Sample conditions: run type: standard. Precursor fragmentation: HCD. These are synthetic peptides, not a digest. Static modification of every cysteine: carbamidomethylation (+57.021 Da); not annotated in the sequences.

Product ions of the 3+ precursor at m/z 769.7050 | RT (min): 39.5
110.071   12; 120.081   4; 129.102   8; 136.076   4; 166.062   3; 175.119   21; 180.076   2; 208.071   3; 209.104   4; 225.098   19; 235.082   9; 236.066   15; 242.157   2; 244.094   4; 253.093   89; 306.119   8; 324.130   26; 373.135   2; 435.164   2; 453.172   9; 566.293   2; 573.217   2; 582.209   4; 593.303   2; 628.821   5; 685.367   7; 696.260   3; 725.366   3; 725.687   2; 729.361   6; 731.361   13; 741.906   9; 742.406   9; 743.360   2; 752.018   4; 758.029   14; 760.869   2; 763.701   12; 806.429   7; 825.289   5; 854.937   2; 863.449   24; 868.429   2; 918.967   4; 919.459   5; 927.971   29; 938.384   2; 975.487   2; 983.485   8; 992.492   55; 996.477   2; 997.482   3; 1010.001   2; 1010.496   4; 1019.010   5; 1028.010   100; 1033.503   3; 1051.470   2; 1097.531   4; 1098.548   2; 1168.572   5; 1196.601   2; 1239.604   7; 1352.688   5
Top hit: DHAEENEILAATQRYYVER, 0.99
Mods: none
Calculated monoisotopic mass: 2306.0927 Da
Precursor mass error: +0.2 ppm
Residues the ladder does not order: A11-R14, Y16-E18
Ion assignments: [(110.071, "imm(H)"), (136.076, "imm(Y)"), (175.119, "y1"), (209.104, "HA internal"), (225.098, "a2"), (235.082, "b2-H2O"), (244.094, "EN internal"), (253.093, "b2"), (306.119, "b3-H2O"), (324.130, "b3"), (373.135, "EEN internal"), (435.164, "b4-H2O"), (453.172, "b4"), (566.293, "y4"), (582.209, "b5"), (593.303, "y9++"), (628.821, "y10++"), (685.367, "y11++"), (696.260, "b6"), (729.361, "y5"), (731.361, "y18+++"), (741.906, "y12++"), (742.406, "y12++ iso1"), (763.701, "precursor-H2O+++"), (806.429, "y13++"), (854.937, "y14-NH3++"), (863.449, "y14++"), (868.429, "y6-NH3"), (918.967, "y15-H2O++"), (919.459, "y15-NH3++"), (927.971, "y15++"), (938.384, "b8"), (983.485, "y16-H2O++"), (992.492, "y16++"), (1019.010, "y17-H2O++"), (1028.010, "y17++"), (1051.470, "b9"), (1097.531, "y8-NH3"), (1168.572, "y9-NH3"), (1239.604, "y10-NH3"), (1352.688, "y11-NH3")]